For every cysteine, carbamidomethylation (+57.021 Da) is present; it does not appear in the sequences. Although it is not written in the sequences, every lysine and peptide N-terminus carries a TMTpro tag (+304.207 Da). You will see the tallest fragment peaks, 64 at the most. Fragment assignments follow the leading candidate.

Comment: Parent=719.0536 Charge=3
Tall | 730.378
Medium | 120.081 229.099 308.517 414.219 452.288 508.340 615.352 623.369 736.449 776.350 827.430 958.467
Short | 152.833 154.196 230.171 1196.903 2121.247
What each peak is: {"y2 +GK": 508.340, "y3 +D": 623.369, "y4 +L": 736.449, "b1 +F": 452.288, "b2 +Y": 615.352, "b3 +D": 730.378, "b4 +P": 827.430, "b5 +M": 958.467, "internal PM": 229.099, "Imm-F": 120.081}
Call: FYDPMAGSVFLDGK
Probability correct: 99%
Chemical formula: C88[13C]14H153N17[15N]4O27S
Cleavages seen: 8 of 13
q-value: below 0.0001
Residues whose order the peaks leave open: A6-F10, G13-K14

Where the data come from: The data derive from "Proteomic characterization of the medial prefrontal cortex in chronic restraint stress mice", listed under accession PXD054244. organism=Mus musculus. Sample conditions: material: medial prefrontal cortex. The digestion used trypsin. Measured on Orbitrap Fusion Lumos.